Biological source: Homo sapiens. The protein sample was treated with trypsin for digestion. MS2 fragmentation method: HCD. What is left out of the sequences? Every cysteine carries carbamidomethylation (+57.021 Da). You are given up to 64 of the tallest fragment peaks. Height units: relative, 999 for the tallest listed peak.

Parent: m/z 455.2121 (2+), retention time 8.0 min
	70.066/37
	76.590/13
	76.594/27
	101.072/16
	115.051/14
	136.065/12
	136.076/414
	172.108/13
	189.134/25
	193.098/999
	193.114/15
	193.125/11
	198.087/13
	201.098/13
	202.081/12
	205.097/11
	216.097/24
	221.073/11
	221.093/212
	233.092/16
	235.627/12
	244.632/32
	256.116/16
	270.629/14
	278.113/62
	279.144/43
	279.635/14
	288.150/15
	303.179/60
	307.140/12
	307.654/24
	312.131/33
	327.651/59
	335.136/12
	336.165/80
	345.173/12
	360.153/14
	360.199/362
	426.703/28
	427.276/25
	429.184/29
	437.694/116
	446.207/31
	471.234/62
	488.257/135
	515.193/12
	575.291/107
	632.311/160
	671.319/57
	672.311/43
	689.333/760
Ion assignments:
y1: 189.134
y3: 303.179
y4: 360.199
y5: 488.257
y5++: 244.632
y6: 575.291
y6++: 288.150
y7: 632.311
y8: 689.333
y8++: 345.173
y9++: 426.703
b2: 221.093
b3: 278.113
b4: 335.136
y1-NH3: 172.108
y5-NH3: 471.234
y6-H2O++: 279.144
y6-NH3++: 279.635
y7-H2O++: 307.654
y8-H2O: 671.319
y8-NH3: 672.311
y8-H2O++: 336.165
a2: 193.098
a4: 307.140
precursor-H2O++: 446.207
int(GG): 115.051
int(SQ-H2O): 198.087
int(GGS): 202.081
int(SQ): 216.097
imm(Q): 101.072
imm(Y): 136.076
Peptide: GYGGSQGGGR(me)
Chance of being right: 99%
Alternatives: -
Mods: methylation on R10
Elemental formula: C36H56N14O14
Precursor error: -0.4 ppm
Matched intensity: 89%
Cleavages seen: 8 of 9
Organism: Homo sapiens
Precursor neutral mass: 908.410 Da